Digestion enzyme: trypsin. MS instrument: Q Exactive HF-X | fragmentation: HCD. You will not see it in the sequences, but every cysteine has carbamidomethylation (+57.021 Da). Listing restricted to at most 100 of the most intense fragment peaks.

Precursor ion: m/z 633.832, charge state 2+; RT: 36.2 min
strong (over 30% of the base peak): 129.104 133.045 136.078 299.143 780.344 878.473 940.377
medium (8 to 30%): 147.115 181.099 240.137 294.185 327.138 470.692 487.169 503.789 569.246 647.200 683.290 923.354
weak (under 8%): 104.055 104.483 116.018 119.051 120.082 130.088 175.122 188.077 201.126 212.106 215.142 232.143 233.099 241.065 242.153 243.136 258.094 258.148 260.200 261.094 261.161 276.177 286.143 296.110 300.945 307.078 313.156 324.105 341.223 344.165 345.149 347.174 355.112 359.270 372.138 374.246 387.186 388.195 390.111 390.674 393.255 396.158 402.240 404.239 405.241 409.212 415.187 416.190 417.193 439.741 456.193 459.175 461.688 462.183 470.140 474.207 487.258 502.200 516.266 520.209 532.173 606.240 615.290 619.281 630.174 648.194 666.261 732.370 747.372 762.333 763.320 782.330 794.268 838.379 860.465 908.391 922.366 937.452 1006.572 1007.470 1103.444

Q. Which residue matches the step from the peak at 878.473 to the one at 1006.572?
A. Observed 128.099, residue mass 128.095, matched to lysine (K).

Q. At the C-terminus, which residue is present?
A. The residue is lysine (K).

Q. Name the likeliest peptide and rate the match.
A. MEKPGSYDVLK
Probability correct: 99%

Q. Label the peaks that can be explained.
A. 147.115 y1 | 260.200 y2 | 359.270 y3 | 878.473 y8 | 439.741 y8^2+ | 1006.572 y9 | 503.789 y9^2+ | 261.094 b2 | 908.391 b8 | 1007.470 b9 | 129.104 y1-H2O | 130.088 y1-NH3 | 860.465 y8-H2O | 233.099 a2 | 520.209 int(PGSYD) | 619.281 int(PGSYDV) | 104.055 M immonium | 136.078 Y immonium
Likely co-fragmented peptide: YYCPNCDFK (2+, m/z 633.76): 294.185 y2 | 327.138 b2 | 409.212 y3 | 487.169 b3 | 569.246 y4 | 683.290 y5 | 780.344 y6 | 940.377 y7 | 1103.444 y8